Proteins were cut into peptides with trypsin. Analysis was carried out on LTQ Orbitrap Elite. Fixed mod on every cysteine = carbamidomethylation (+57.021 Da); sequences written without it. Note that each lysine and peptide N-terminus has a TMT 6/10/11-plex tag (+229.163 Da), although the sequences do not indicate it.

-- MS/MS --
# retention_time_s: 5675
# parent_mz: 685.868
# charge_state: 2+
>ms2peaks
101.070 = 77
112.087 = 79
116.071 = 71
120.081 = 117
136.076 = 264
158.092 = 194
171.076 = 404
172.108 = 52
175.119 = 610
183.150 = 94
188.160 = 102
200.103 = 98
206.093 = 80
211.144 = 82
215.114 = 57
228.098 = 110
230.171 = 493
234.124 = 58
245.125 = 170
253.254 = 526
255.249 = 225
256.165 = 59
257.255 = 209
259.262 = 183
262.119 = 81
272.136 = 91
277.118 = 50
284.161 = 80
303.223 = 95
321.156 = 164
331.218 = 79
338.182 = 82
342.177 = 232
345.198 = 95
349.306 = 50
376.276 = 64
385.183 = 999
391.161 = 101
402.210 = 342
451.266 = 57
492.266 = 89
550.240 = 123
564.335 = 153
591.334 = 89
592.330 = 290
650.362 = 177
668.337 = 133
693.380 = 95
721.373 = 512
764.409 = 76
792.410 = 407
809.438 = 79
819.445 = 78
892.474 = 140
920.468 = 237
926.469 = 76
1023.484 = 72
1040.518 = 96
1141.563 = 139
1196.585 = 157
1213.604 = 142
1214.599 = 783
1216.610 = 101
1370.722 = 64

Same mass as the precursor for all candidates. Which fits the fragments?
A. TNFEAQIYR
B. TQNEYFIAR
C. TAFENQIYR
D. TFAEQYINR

TNFEAQIYR (A).

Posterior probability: 0.99
Assigned peaks: 175.119 y(1) | 721.373 b(4) | 230.171 intact tag | 792.410 b(5) | 592.330 b(3) | 136.076 Y immonium | 920.468 b(6) | 158.092 y(1)-NH3 | 650.362 y(5) | 321.156 y(2)-NH3 | 564.335 a(3) | 892.474 a(6) | 120.081 F immonium | 391.161 int NFE | 1040.518 y(8) | 693.380 a(4) | 303.223 a(1) | 338.182 y(2) | 331.218 b(1) | 112.087 R-NH3 immonium | 101.070 Q immonium | 764.409 a(5) | 926.469 y(7) | 1023.484 y(8)-NH3 | 1370.722 precursor | 451.266 y(3)